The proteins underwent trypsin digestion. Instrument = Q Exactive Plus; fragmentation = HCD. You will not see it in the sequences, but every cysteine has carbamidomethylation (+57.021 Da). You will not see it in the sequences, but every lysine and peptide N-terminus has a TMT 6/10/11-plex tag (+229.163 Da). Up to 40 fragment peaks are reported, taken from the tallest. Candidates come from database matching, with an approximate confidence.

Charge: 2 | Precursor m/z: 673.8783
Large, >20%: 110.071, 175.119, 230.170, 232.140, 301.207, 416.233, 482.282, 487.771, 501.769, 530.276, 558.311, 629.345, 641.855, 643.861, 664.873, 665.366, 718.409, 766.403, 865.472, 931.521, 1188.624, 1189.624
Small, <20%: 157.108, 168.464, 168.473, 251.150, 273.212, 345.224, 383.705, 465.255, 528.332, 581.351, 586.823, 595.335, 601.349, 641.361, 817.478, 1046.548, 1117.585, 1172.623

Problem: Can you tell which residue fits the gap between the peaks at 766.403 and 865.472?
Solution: The difference is 99.069, which corresponds to valine (V), residue mass 99.068.

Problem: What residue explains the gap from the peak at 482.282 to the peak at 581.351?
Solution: A difference of 99.069 is observed; it matches valine (V), residue mass 99.068.

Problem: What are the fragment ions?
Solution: imm. H = 110.071, y1-H2O = 157.108, y1 = 175.119, intact tag = 230.170, y2 = 232.140, HL internal = 251.150, a1 = 273.212, b1 = 301.207, y3 = 345.224, b5++ = 383.705, b2 = 416.233, y4-NH3 = 465.255, y4 = 482.282, b7++ = 501.769, b3 = 530.276, b8++ = 558.311, y5 = 581.351, b9++ = 586.823, a4 = 601.349, b4 = 629.345, precursor-H2O++ = 664.873, precursor-NH3++ = 665.366, y6 = 718.409, b5 = 766.403, y7 = 817.478, b6 = 865.472, y8 = 931.521, y9 = 1046.548

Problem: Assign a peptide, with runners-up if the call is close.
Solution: ADNVHVHLGR (99%)

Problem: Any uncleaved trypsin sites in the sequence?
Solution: None present.

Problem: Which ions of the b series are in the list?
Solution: b1, b2, b3, b4, b5, b6, b7, b8 and b9.

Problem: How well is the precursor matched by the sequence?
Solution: Calculated m/z 673.8782 implies an error of +0.2 ppm.

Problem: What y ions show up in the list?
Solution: y1, y2, y3, y4, y5, y6, y7, y8 and y9.